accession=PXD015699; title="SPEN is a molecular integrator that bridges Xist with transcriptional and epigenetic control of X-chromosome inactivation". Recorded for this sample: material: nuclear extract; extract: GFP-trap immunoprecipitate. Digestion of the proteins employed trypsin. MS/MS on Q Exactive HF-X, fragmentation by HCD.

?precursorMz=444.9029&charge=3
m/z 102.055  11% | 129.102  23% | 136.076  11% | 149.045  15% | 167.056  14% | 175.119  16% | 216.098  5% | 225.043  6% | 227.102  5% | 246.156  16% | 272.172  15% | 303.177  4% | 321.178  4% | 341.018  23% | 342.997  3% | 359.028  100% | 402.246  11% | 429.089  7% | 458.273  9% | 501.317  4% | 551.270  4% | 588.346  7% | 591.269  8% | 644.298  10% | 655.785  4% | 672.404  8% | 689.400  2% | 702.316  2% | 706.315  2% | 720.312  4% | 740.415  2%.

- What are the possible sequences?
  * KAPEMSTSVVQR [high]

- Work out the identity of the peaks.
  y_1 +R (175.119), y_2 +Q (303.177), y_3 +V (402.246), y_4 +V (501.317), y_5 +S (588.346), y_6 +T (689.400), imm. E (102.055)

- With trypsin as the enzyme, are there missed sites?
  Missed cleavages: 1; C-terminal to K1.

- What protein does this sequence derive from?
  Formin-binding protein 4 (Fnbp4, Q6ZQ03), residues 801 to 812.